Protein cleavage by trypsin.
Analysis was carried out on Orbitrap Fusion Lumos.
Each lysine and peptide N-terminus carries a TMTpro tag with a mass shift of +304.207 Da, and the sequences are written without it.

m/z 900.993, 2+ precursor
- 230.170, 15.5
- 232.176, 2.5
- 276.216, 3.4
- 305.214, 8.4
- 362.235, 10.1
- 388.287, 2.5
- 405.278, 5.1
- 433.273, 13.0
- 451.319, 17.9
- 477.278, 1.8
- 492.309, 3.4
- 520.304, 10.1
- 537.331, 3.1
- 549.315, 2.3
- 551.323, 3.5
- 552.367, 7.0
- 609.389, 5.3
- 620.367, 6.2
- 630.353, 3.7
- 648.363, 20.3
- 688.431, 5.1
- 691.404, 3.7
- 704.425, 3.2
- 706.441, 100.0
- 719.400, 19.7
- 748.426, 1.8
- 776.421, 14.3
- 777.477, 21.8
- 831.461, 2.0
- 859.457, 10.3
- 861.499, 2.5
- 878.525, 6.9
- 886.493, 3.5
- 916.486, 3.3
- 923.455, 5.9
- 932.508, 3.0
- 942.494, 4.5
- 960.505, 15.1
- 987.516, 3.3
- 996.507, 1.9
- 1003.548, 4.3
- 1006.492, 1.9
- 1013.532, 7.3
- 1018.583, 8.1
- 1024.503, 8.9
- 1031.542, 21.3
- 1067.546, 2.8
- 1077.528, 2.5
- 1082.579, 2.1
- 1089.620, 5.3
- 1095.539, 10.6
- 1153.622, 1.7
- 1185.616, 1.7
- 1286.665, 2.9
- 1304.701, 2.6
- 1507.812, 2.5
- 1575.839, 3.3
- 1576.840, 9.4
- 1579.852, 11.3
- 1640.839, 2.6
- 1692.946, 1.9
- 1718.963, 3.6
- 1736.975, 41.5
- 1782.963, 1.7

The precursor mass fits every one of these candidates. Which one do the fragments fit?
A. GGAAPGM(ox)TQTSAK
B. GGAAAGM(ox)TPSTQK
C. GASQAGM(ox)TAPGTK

The answer is C, GASQAGM(ox)TAPGTK. Matched ions (b and y): 3 for A, 2 for B and 17 for C.

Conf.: very high
Matched peaks: 451.32 -> y1; 552.37 -> y2; 609.39 -> y3; 706.44 -> y4; 777.48 -> y5; 878.53 -> y6; 1082.58 -> y8; 1153.62 -> y9; 362.24 -> b1; 433.27 -> b2; 520.30 -> b3; 648.36 -> b4; 719.40 -> b5; 776.42 -> b6; 923.46 -> b7; 1024.50 -> b8; 1095.54 -> b9; 688.43 -> y4-H2O; 861.50 -> y6-NH3; 1018.58 -> y8-CH4SO; 1089.62 -> y9-CH4SO; 630.35 -> b4-H2O; 859.46 -> b7-CH4SO; 960.51 -> b8-CH4SO; 1006.49 -> b8-H2O; 1031.54 -> b9-CH4SO; 1077.53 -> b9-H2O; 1185.62 -> b11-CH4SO; 1286.67 -> b12-CH4SO; 405.28 -> a2; 492.31 -> a3; 620.37 -> a4; 691.40 -> a5; 748.43 -> a6; 996.51 -> a8; 1067.55 -> a9; 305.21 -> intact tag